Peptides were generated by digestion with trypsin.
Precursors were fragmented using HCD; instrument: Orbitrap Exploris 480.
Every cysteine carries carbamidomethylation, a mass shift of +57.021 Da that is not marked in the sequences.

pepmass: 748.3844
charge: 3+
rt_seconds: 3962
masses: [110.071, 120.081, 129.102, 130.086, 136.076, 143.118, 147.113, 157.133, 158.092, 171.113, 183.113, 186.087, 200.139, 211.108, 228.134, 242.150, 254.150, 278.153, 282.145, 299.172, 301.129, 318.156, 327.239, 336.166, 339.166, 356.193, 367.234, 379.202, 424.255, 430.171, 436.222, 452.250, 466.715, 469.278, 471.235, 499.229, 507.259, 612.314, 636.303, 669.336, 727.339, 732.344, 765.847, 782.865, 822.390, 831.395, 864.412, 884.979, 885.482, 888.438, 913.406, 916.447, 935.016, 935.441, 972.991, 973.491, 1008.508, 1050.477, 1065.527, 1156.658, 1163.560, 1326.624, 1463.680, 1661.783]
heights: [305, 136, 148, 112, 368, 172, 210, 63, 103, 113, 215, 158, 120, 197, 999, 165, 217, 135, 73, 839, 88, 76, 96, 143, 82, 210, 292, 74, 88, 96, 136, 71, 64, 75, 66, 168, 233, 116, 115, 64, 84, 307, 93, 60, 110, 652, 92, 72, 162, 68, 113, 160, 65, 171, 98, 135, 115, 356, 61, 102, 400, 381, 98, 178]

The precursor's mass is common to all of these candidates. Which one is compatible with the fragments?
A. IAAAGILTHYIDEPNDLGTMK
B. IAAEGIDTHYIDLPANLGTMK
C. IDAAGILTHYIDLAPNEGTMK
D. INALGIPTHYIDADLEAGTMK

Choice D, INALGIPTHYIDADLEAGTMK.

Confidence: 0.99
Matched peaks: y1 at 147.11, y2 at 278.15, y3 at 379.20, y4 at 436.22, y5 at 507.26, y6 at 636.30, y8 at 864.41, y10 at 1050.48, y11 at 1163.56, y12 at 1326.62, y13 at 1463.68, y13++ at 732.34, y14++ at 782.87, y15 at 1661.78, y15++ at 831.40, y17++ at 916.45, y18++ at 972.99, y19++ at 1008.51, y20++ at 1065.53, b2 at 228.13, b3 at 299.17, b5 at 469.28, y1-H2O at 129.10, y1-NH3 at 130.09, y15-H2O++ at 822.39, b2-NH3 at 211.11, b3-NH3 at 282.15, b5-NH3 at 452.25, a2 at 200.14, int. LG-CO at 143.12, int. NA-CO at 158.09, int. LG at 171.11, int. NA at 186.09, int. ALG at 242.15, int. HY at 301.13, int. PTH-H2O at 318.16, int. PTH at 336.17, int. NALG at 356.19, int. PTHY at 499.23, int. PTHYI at 612.31, int. PTHYID at 727.34, imm H at 110.07, imm Y at 136.08, y18++ isotope at 973.49